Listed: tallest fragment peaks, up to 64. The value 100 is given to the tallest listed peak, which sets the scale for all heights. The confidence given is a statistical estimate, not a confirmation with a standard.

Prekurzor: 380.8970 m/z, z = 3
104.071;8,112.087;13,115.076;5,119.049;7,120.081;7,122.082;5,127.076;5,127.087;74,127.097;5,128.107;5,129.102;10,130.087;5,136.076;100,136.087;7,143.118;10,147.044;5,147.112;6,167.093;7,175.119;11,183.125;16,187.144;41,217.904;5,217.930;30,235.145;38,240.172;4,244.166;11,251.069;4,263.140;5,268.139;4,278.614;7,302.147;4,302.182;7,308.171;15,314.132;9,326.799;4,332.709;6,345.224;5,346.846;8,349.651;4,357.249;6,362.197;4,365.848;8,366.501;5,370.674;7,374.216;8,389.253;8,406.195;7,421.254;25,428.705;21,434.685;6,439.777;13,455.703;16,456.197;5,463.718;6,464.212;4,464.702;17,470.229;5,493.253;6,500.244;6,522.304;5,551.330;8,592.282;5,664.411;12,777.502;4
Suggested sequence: YVTILH(+57.02)LPK [75%]
Peaks accounted for: 147.112 -> y1 | 244.166 -> y2 | 357.249 -> y3 | 551.330 -> y4 | 664.411 -> y5 | 332.709 -> y5++ | 777.502 -> y6 | 389.253 -> y6++ | 439.777 -> y7++ | 263.140 -> b2 | 129.102 -> y1-H2O | 130.087 -> y1-NH3 | 235.145 -> a2 | 421.254 -> ILH(+57.02) internal | 522.304 -> TILH(+57.02) internal | 136.076 -> imm Y

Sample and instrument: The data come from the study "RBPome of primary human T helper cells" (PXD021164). Biological source: Homo sapiens. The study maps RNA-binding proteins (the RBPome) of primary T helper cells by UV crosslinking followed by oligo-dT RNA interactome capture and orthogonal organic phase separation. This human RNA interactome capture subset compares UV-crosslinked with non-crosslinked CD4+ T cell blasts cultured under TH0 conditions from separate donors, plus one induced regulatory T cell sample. Sample details: material: CD4+ T helper cells (TH0 culture); treatment: UV crosslinking; extract: oligo-dT RNA interactome capture eluate, RNase treated. Peptides were produced with trypsin as the protease. The spectra come from Q Exactive HF, and fragmentation was by HCD.